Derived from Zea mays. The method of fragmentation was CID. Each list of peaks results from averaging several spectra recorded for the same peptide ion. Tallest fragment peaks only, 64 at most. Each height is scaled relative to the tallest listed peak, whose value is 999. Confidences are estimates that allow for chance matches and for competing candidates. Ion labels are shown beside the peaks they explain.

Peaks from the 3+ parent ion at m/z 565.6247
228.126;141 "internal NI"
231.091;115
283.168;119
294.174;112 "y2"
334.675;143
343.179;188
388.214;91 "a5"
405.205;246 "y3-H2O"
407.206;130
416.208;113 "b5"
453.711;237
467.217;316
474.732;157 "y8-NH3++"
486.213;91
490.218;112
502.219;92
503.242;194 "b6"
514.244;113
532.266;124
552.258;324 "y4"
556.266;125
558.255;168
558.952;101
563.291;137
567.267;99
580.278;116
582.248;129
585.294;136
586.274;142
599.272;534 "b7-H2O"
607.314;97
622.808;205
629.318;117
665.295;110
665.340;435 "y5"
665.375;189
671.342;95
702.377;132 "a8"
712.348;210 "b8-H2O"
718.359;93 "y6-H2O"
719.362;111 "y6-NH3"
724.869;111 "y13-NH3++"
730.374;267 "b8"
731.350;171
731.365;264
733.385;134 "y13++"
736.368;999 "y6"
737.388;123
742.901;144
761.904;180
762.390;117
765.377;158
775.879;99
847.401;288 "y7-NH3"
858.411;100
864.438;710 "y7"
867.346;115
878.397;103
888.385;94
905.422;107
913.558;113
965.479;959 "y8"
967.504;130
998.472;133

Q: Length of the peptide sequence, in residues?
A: Residues: 16.

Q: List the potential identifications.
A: AGTVSSNITQAIEEFK - 99%

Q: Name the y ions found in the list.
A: y2, y4, y5, y6, y7, y8 and y13.

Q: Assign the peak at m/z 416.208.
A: At m/z 416.208 the ion is b5, which denotes the first 5 residues (AGTVS), charge 1+.